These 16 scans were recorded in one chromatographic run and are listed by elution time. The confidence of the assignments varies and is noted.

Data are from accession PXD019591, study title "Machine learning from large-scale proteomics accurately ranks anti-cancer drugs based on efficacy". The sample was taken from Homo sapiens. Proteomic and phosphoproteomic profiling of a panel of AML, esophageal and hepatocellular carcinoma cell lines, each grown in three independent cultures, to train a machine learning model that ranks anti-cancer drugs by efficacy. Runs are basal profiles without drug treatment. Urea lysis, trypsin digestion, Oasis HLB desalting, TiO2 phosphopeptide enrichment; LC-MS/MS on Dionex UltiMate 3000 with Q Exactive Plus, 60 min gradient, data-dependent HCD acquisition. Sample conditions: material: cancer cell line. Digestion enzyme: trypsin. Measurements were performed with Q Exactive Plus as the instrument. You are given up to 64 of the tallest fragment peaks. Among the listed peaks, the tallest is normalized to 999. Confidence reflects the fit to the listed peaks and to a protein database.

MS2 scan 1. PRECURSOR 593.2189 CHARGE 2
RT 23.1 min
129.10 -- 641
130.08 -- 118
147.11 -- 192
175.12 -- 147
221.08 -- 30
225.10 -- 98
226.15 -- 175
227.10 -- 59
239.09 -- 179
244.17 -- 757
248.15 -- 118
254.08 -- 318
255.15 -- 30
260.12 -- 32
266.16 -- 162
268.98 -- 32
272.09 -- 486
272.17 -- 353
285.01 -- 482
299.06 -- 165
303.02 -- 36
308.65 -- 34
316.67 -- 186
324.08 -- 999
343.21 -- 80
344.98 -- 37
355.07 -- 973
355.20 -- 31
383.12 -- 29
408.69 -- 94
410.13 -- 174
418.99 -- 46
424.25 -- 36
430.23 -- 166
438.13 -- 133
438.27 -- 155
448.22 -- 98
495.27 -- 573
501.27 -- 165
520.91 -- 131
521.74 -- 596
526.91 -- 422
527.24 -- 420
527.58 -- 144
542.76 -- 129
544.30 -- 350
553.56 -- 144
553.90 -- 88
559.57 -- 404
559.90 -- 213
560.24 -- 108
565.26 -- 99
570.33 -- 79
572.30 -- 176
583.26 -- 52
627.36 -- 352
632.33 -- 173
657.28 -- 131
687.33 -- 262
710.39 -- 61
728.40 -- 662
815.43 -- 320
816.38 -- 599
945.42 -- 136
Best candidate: SS[Phospho]DEDAAGEPK (confidence 50%); or S[Phospho]SDEDAAGEPK (confidence 45%)
Same sequence; the site is what is uncertain.
Measured neutral mass: 1184.423 Da
Peak assignments (best match): 147.11 y1; 244.17 y2; 430.23 y4; 501.27 y5; 572.30 y6; 687.33 y7; 816.38 y8; 129.10 y1-H2O; 130.08 y1-NH3; 226.15 y2-H2O; 355.20 y3-H2O; 272.09 b3-H3PO4

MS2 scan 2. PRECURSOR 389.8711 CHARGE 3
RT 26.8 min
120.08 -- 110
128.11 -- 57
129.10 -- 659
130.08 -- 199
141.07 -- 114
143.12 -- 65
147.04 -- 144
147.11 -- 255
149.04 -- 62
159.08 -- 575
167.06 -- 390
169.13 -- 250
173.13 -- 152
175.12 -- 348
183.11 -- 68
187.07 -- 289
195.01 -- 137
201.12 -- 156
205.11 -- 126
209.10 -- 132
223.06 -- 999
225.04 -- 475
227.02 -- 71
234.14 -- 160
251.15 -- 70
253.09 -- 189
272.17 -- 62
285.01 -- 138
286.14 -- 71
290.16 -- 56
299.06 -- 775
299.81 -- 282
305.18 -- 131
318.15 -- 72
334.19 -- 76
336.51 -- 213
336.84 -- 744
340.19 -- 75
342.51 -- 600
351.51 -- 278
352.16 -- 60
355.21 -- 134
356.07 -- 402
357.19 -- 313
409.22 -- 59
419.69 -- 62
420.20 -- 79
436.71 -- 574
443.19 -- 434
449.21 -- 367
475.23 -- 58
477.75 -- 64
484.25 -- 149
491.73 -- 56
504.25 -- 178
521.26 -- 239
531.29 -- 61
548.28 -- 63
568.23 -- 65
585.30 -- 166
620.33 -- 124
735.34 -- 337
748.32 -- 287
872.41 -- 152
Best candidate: VPVHDVTDASK (confidence 99%)
Mods: none | Monoisotopic mass: 1166.5932 Da | Intensity explained: 23% | Measured neutral mass: 1166.591 Da
Peak assignments: 147.11 y1; 234.14 y2; 305.18 y3; 420.20 y4; 521.26 y5; 620.33 y6; 735.34 y7; 872.41 y8; 436.71 y8++; 548.28 b5; 129.10 y1-H2O; 130.08 y1-NH3; 169.13 a2

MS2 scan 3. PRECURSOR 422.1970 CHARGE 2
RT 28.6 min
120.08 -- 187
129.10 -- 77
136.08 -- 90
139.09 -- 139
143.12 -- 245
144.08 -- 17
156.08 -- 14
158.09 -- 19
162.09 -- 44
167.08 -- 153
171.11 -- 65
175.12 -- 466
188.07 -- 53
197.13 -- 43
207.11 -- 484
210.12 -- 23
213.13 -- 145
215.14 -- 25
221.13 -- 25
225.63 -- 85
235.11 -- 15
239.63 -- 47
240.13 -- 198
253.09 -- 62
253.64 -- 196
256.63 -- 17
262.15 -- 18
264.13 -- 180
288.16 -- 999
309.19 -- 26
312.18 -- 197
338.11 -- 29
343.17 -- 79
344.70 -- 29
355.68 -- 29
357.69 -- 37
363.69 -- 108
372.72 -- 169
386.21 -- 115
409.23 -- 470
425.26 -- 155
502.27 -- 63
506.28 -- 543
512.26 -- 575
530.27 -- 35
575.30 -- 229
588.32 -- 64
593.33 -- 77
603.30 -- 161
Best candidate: GIS[Phospho]PPHR (confidence 99%)
Mods: phosphorylation on S3 | Monoisotopic mass: 842.3800 Da | Intensity explained: 50% | Measured neutral mass: 842.379 Da
Peak assignments: 175.12 y1; 312.18 y2; 409.23 y3; 506.28 y4; 253.64 y4++; 171.11 b2; 338.11 b3; 158.09 y1-NH3; 575.30 y5-H3PO4; 288.16 y5-H3PO4++; 344.70 y6-H3PO4++; 240.13 b3-H3PO4; 143.12 a2

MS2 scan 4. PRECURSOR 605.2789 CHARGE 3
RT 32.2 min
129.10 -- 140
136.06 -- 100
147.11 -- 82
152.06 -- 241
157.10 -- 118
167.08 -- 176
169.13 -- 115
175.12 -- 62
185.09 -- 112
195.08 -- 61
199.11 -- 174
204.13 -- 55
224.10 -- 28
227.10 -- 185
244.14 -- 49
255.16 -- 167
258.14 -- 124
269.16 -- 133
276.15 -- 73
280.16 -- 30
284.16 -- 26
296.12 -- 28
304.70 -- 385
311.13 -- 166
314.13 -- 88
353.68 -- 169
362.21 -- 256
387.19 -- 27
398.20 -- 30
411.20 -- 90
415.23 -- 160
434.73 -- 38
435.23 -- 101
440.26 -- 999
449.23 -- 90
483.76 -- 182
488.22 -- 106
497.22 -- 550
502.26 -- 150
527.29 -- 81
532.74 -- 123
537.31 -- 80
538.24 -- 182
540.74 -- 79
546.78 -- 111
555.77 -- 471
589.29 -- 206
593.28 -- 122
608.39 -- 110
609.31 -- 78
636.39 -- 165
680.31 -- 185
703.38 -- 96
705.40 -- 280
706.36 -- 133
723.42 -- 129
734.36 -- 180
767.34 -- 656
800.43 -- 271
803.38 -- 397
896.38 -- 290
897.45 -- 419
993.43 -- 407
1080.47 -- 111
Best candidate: SRLT[Phospho]PVSPESSSTEEK (confidence 95%)
Mods: phosphorylation on T4 | Monoisotopic mass: 1812.8143 Da | Intensity explained: 56% | Measured neutral mass: 1812.815 Da
Peak assignments: 147.11 y1; 276.15 y2; 593.28 y5; 680.31 y6; 767.34 y7; 896.38 y8; 993.43 y9; 497.22 y9++; 1080.47 y10; 540.74 y10++; 244.14 b2; 538.24 b4; 734.36 b6; 411.20 b7++; 129.10 y1-H2O; 258.14 y2-H2O; 387.19 y3-H2O; 488.22 y9-H2O++; 440.26 b4-H3PO4; 537.31 b5-H3PO4; 269.16 b5-H3PO4++; 636.39 b6-H3PO4; 723.42 b7-H3PO4; 803.38 b7-H2O; 362.21 b7-H3PO4++; 706.36 a6; 157.10 int. SP-CO; 167.08 int. SP-H2O; 185.09 int. SP; 284.16 int. PVS; 296.12 int. SPE-H2O; 314.13 int. SPE

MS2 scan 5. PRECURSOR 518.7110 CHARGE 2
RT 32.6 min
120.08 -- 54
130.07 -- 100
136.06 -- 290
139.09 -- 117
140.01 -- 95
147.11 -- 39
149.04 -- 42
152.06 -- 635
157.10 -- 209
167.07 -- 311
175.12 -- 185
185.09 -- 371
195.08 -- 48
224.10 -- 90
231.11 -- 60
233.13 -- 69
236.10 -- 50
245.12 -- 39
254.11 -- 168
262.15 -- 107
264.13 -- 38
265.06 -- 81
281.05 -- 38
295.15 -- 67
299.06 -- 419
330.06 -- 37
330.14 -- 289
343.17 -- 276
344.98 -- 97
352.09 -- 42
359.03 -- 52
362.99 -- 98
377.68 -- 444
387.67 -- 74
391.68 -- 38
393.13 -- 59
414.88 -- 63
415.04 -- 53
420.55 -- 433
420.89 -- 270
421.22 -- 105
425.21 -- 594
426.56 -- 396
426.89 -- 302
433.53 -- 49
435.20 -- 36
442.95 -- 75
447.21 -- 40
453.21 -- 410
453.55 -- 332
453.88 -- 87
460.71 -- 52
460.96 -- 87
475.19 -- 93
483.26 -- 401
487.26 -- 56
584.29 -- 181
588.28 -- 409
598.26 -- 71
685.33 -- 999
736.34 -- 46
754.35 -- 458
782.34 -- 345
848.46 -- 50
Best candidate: SPS[Phospho]PYYSR (confidence 99%)
Mods: phosphorylation on S3 | Monoisotopic mass: 1035.4063 Da | Intensity explained: 37% | Measured neutral mass: 1035.407 Da
Peak assignments: 175.12 y1; 262.15 y2; 425.21 y3; 588.28 y4; 685.33 y5; 343.17 y5++; 475.19 y7++; 185.09 b2; 352.09 b3; 245.12 y2-NH3; 754.35 y6-H3PO4; 377.68 y6-H3PO4++; 254.11 b3-H3PO4; 157.10 a2

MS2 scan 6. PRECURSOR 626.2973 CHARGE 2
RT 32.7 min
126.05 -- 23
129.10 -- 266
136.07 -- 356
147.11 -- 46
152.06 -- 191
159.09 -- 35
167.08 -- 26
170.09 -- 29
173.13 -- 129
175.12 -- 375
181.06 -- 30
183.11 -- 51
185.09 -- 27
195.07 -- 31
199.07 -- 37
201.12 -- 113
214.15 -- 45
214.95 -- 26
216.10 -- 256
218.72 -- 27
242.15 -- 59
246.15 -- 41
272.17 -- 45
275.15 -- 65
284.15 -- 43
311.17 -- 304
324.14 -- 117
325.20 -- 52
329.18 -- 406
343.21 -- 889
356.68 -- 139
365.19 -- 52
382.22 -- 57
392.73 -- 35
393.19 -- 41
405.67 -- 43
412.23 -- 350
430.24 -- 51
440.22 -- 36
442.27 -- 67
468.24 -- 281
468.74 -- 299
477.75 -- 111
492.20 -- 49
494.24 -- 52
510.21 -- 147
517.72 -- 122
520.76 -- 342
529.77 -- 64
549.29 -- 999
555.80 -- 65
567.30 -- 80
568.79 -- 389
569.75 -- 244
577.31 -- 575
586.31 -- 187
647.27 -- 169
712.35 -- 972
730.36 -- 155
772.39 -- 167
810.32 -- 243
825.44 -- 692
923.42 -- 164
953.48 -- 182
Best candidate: SLQLAS[Phospho]WPNR (confidence 90%)
Mods: phosphorylation on S6 | Monoisotopic mass: 1250.5809 Da | Intensity explained: 39% | Measured neutral mass: 1250.580 Da
Peak assignments: 175.12 y1; 810.32 y6; 405.67 y6++; 923.42 y7; 201.12 b2; 329.18 b3; 442.27 b4; 712.35 y6-H3PO4; 356.68 y6-H3PO4++; 825.44 y7-H3PO4; 953.48 y8-H3PO4; 517.72 y8-NH3++; 183.11 b2-H2O; 311.17 b3-H2O; 173.13 a2; 577.31 precursor-H3PO4++; 159.09 immonium W

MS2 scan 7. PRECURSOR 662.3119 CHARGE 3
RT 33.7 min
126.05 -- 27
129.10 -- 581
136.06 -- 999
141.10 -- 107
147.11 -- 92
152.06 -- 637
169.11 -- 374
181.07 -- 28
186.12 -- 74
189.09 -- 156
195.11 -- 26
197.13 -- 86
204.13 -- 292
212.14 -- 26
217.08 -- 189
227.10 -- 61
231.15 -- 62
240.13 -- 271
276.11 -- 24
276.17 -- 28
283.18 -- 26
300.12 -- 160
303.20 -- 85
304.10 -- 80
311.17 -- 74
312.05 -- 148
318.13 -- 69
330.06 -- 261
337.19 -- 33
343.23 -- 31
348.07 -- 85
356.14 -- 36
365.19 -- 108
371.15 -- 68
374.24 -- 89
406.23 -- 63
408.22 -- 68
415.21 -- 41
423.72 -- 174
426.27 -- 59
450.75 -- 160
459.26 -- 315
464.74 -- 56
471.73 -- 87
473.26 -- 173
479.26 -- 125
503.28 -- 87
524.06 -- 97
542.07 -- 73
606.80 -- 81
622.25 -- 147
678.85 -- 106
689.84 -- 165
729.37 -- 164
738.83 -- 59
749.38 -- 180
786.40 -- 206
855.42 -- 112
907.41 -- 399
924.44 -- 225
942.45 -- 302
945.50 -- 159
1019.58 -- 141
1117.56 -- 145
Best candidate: KFSKEEPVSS[Phospho]GPEEAVGK (confidence 75%); or KFSKEEPVS[Phospho]SGPEEAVGK (confidence 20%)
Same sequence; the site is what is uncertain.
Measured neutral mass: 1983.914 Da
Peak assignments (best match): 147.11 y1; 204.13 y2; 303.20 y3; 374.24 y4; 503.28 y5; 729.37 y7; 365.19 y7++; 786.40 y8; 276.17 b2; 749.38 b6; 423.72 b7++; 945.50 b8; 473.26 b8++; 129.10 y1-H2O; 186.12 y2-H2O; 855.42 y9-H3PO4; 942.45 y10-H3PO4; 471.73 y10-H3PO4++; 415.21 b7-NH3++; 464.74 b8-NH3++; 356.14 int. EEP

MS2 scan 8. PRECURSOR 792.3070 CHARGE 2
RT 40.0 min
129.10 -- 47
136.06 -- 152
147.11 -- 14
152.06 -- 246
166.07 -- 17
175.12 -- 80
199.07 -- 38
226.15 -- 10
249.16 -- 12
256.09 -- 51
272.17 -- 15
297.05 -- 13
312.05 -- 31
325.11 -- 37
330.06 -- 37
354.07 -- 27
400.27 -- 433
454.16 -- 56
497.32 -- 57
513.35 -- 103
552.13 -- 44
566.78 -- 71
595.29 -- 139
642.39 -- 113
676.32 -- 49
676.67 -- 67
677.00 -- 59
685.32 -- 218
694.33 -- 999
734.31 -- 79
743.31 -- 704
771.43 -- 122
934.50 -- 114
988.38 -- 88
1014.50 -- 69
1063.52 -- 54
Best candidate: S[Phospho]EGS[Phospho]EYEEIPKR (confidence 65%); or S[Phospho]EGS[Phospho]EYEELPKR (confidence 30%)
These differ only by I and L, which have the same mass.
Measured neutral mass: 1582.599 Da
Peak assignments (best match): 175.12 y1; 400.27 y3; 513.35 y4; 642.39 y5; 771.43 y6; 934.50 y7; 297.05 b2; 354.07 b3; 566.78 y9-H3PO4++; 595.29 y10-H3PO4++; 199.07 b2-H3PO4; 256.09 b3-H3PO4; 552.13 b5-H3PO4; 743.31 precursor-H3PO4++; 226.15 int. PK

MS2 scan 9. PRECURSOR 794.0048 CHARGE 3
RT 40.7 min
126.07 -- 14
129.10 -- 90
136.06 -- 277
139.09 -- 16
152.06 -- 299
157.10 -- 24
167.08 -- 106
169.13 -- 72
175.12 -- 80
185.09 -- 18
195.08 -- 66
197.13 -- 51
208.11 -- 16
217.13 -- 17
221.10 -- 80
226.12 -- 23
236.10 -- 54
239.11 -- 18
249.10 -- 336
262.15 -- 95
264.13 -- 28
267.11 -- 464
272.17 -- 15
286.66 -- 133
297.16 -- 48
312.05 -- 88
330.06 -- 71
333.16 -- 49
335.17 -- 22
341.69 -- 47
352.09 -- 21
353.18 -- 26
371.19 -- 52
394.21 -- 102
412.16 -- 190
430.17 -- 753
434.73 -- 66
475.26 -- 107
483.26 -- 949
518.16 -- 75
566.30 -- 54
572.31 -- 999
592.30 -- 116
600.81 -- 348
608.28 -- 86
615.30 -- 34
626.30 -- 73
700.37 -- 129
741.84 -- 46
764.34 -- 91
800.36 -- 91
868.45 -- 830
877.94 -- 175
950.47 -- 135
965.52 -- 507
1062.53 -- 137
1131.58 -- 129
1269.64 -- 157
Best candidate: EHYPVSSPSS[Phospho]PS[Phospho]PPAQPGGVSR (confidence 70%); or EHYPVSSPS[Phospho]SPS[Phospho]PPAQPGGVSR (confidence 20%); or EHYPVSSPS[Phospho]S[Phospho]PSPPAQPGGVSR (confidence 5%)
Same sequence; the site is what is uncertain.
Measured neutral mass: 2378.993 Da
Peak assignments (best match): 175.12 y1; 262.15 y2; 475.26 y5; 572.31 y6; 286.66 y6++; 700.37 y7; 434.73 y9++; 965.52 y10; 483.26 y10++; 267.11 b2; 430.17 b3; 626.30 b5; 800.36 b7; 341.69 y7-H2O++; 1131.58 y12-H3PO4; 566.30 y12-H3PO4++; 741.84 y15-H3PO4++; 249.10 b2-H2O; 412.16 b3-H2O; 608.28 b5-H2O; 239.11 a2; 129.10 int. GV-CO; 157.10 int. GV; 167.08 int. SP-H2O; 169.13 int. PV-CO; 185.09 int. SP; 197.13 int. PV; 226.12 int. QP; 297.16 int. PAQ; 352.09 int. PSS[Phospho]; 371.19 int. PVSS; 394.21 int. PPAQ

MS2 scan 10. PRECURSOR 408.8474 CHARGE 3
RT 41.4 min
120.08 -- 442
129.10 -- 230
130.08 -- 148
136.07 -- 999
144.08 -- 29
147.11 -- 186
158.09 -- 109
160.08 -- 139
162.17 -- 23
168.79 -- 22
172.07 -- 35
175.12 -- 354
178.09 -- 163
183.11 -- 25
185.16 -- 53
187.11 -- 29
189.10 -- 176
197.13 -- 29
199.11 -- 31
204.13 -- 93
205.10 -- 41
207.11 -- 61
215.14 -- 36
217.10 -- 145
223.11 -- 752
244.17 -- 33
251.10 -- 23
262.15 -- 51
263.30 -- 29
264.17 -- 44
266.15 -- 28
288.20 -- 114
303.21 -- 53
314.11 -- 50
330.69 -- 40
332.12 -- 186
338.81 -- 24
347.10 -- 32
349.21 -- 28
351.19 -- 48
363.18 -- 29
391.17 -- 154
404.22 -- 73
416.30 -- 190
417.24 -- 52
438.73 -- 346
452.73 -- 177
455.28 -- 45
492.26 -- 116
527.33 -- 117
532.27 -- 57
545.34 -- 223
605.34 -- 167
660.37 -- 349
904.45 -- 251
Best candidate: SYS[Phospho]FDEIRK (confidence 98%)
Mods: phosphorylation on S3 | Monoisotopic mass: 1223.5224 Da | Intensity explained: 56% | Measured neutral mass: 1223.520 Da
Peak assignments: 147.11 y1; 303.21 y2; 416.30 y3; 545.34 y4; 660.37 y5; 330.69 y5++; 404.22 y6++; 251.10 b2; 129.10 y1-H2O; 130.08 y1-NH3; 527.33 y4-H2O; 264.17 y4-H2O++; 438.73 y7-H3PO4++; 223.11 a2; 120.08 immonium F; 136.07 immonium Y

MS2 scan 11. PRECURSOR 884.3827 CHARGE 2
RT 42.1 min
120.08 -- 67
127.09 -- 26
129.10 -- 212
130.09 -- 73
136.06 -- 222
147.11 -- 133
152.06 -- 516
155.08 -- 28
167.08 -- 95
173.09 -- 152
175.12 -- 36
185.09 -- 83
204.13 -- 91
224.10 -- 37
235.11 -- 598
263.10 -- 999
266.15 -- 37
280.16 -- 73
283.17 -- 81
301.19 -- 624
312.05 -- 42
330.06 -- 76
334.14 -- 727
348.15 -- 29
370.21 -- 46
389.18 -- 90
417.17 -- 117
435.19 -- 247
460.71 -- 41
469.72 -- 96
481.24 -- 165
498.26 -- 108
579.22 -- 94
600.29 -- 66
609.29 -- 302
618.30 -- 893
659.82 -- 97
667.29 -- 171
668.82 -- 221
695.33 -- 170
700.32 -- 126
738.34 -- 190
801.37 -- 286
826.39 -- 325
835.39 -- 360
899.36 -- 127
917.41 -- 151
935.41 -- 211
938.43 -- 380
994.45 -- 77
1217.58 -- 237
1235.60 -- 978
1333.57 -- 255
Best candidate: DFATPSLHTSDQS[Phospho]PGK (confidence 98%)
Mods: phosphorylation on S13 | Monoisotopic mass: 1766.7513 Da | Intensity explained: 72% | Measured neutral mass: 1766.751 Da
Peak assignments: 147.11 y1; 204.13 y2; 301.19 y3; 1333.57 y12; 667.29 y12++; 263.10 b2; 334.14 b3; 435.19 b4; 129.10 y1-H2O; 130.09 y1-NH3; 283.17 y3-H2O; 370.21 y4-H3PO4; 498.26 y5-H3PO4; 579.22 y5-NH3; 700.32 y7-H3PO4; 801.37 y8-H3PO4; 938.43 y9-H3PO4; 469.72 y9-H3PO4++; 1235.60 y12-H3PO4; 618.30 y12-H3PO4++; 668.82 y13-H3PO4++; 417.17 b4-H2O; 235.11 a2; 835.39 precursor-H3PO4++; 127.09 int. PG-CO; 155.08 int. PG; 167.08 int. PS-H2O; 173.09 int. AT; 185.09 int. PS; 120.08 immonium F

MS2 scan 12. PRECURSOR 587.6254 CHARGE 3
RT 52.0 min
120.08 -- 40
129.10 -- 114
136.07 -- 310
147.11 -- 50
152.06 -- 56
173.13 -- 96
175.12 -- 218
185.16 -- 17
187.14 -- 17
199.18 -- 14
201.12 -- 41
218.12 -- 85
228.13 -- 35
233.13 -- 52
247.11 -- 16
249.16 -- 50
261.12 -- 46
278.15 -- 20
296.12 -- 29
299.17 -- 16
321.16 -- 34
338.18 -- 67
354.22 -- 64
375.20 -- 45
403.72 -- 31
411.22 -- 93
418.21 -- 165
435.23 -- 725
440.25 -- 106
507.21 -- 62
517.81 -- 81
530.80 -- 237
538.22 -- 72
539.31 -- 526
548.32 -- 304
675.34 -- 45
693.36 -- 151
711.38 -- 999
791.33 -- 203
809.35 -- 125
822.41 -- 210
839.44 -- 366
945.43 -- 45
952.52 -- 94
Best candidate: KLS[Phospho]EPSSLQYLPYR (confidence 98%)
Mods: phosphorylation on S3 | Monoisotopic mass: 1759.8546 Da | Intensity explained: 70% | Measured neutral mass: 1759.854 Da
Peak assignments: 175.12 y1; 338.18 y2; 435.23 y3; 218.12 y3++; 548.32 y4; 711.38 y5; 839.44 y6; 952.52 y7; 538.22 b4; 809.35 b7; 321.16 y2-NH3; 418.21 y3-NH3; 822.41 y6-NH3; 440.25 b4-H3PO4; 791.33 b7-H2O; 173.13 int. SL-CO; 201.12 int. SL; 233.13 int. PY-CO; 261.12 int. PY; 136.07 immonium Y

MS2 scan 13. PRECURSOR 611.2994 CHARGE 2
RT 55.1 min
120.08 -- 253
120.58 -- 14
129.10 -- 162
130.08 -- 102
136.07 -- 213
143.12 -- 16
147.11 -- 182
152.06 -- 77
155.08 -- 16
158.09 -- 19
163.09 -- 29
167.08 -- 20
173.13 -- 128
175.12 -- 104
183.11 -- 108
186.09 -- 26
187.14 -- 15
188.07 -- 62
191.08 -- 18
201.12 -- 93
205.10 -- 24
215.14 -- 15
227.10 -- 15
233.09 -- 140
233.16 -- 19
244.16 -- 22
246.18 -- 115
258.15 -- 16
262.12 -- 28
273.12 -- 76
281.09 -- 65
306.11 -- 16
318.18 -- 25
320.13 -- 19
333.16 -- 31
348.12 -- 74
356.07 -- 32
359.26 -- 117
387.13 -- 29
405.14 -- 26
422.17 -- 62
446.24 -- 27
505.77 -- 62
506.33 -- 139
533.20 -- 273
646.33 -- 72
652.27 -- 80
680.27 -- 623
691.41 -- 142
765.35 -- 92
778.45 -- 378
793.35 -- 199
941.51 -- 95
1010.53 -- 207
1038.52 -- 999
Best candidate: IS[Phospho]YSGQFLVK (confidence 99%)
Mods: phosphorylation on S2 | Monoisotopic mass: 1220.5842 Da | Intensity explained: 39% | Measured neutral mass: 1220.584 Da
Peak assignments: 147.11 y1; 246.18 y2; 359.26 y3; 506.33 y4; 691.41 y6; 778.45 y7; 941.51 y8; 281.09 b2; 129.10 y1-H2O; 130.08 y1-NH3; 1010.53 y9-H3PO4; 505.77 y9-H3PO4++; 183.11 b2-H3PO4; 765.35 b7-H3PO4; 273.12 int. SGQ; 333.16 int. GQF; 446.24 int. GQFL; 120.08 immonium F

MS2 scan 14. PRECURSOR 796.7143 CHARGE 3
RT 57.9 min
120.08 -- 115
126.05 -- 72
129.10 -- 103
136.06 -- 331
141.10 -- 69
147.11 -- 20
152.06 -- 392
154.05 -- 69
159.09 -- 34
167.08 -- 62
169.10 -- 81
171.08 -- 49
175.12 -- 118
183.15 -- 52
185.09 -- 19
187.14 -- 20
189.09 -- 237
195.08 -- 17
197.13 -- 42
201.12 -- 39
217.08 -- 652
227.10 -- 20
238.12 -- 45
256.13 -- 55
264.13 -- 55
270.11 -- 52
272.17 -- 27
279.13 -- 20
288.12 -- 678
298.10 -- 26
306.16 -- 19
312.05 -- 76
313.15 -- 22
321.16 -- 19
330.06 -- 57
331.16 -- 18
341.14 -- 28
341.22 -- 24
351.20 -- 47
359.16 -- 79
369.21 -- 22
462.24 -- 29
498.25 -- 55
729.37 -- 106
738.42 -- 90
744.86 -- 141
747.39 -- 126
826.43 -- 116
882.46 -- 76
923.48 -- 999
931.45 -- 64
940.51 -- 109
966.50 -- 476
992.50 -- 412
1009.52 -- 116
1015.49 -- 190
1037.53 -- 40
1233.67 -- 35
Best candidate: SEAAPASLEGGSLKS[Phospho]PPPFFYR (confidence 90%)
Mods: phosphorylation on S15 | Monoisotopic mass: 2387.1199 Da | Intensity explained: 68% | Measured neutral mass: 2387.121 Da
Peak assignments: 175.12 y1; 729.37 y5; 826.43 y6; 923.48 y7; 462.24 y7++; 931.45 y16++; 1015.49 y18++; 217.08 b2; 288.12 b3; 359.16 b4; 321.16 y2-NH3; 992.50 y8-H3PO4; 1233.67 y10-H3PO4; 882.46 y16-H3PO4++; 966.50 y18-H3PO4++; 1037.53 y20-H3PO4++; 270.11 b3-H2O; 341.14 b4-H2O; 189.09 a2; 331.16 a4; 141.10 int. AP-CO; 169.10 int. AP; 201.12 int. SL; 238.12 int. PAS-H2O; 256.13 int. PAS; 369.21 int. PASL; 498.25 int. PASLE; 120.08 immonium F

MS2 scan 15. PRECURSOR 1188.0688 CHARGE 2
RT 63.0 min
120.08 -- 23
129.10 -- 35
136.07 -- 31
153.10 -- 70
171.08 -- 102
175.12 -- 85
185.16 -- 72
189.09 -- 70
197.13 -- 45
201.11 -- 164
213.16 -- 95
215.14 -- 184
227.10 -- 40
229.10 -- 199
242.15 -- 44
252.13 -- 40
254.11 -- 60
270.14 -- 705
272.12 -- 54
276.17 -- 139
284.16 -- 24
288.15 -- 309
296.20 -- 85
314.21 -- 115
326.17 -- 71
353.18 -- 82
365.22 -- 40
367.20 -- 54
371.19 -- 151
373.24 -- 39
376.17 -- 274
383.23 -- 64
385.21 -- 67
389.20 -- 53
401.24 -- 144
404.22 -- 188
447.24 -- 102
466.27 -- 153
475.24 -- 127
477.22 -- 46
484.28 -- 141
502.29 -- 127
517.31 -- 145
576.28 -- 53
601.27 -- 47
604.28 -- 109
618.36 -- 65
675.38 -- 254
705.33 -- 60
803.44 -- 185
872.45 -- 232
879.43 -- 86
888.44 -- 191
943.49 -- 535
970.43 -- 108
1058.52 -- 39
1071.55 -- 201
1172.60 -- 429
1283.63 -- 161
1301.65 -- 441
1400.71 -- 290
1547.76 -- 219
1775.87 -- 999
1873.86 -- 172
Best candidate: STVLTPMFVETQAS[Phospho]QGTLQTR (confidence 99%)
Mods: phosphorylation on S14 | Monoisotopic mass: 2374.1240 Da | Intensity explained: 80% | Measured neutral mass: 2374.123 Da
Peak assignments: 175.12 y1; 276.17 y2; 404.22 y3; 517.31 y4; 618.36 y5; 675.38 y6; 803.44 y7; 970.43 y8; 1873.86 y16; 189.09 b2; 288.15 b3; 401.24 b4; 502.29 b5; 872.45 y8-H3PO4; 943.49 y9-H3PO4; 1071.55 y10-H3PO4; 1172.60 y11-H3PO4; 1301.65 y12-H3PO4; 1400.71 y13-H3PO4; 1775.87 y16-H3PO4; 888.44 y16-H3PO4++; 171.08 b2-H2O; 270.14 b3-H2O; 383.23 b4-H2O; 484.28 b5-H2O; 373.24 a4; 185.16 int. VL-CO; 197.13 int. LT-H2O; 213.16 int. VL; 215.14 int. LT; 229.10 int. PM; 242.15 int. LQ; 296.20 int. TVL-H2O; 314.21 int. TVL; 376.17 int. PMF; 475.24 int. PMFV; 477.22 int. TPMF; 604.28 int. PMFVE; 705.33 int. PMFVET; 120.08 immonium F

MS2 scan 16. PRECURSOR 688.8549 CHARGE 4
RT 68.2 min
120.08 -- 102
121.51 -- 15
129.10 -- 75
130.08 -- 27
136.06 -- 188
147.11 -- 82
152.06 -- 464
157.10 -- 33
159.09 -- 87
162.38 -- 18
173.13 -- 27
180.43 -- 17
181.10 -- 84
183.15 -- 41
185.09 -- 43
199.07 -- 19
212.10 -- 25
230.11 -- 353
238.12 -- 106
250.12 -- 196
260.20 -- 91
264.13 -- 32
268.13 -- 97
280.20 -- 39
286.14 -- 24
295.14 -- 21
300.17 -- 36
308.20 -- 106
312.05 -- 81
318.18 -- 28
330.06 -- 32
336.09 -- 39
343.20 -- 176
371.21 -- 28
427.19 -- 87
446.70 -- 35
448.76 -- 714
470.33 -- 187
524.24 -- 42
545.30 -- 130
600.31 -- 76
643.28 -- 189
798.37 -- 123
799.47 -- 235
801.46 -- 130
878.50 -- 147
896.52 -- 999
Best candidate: TQLWASEPGT[Phospho]PPLPTSLPSQNPILK (confidence 45%); or TQLWAS[Phospho]EPGTPPLPTSLPSQNPILK (confidence 45%); or something unlisted (confidence 10%)
Same sequence; the site is what is uncertain.
Measured neutral mass: 2751.390 Da
Peak assignments (best match): 147.11 y1; 260.20 y2; 470.33 y4; 799.47 y7; 896.52 y8; 448.76 y8++; 801.46 y15++; 230.11 b2; 343.20 b3; 600.31 b5; 129.10 y1-H2O; 878.50 y8-H2O; 212.10 b2-H2O; 798.37 b7-H2O; 157.10 int. PS-CO; 185.09 int. PS; 268.13 int. PTS-H2O; 286.14 int. PTS; 300.17 int. LW; 308.20 int. PPL; 336.09 int. PGT[Phospho]; 371.21 int. LWA; 427.19 int. PSQN; 524.24 int. PSQNP; 643.28 int. PGT[Phospho]PPL; 159.09 immonium W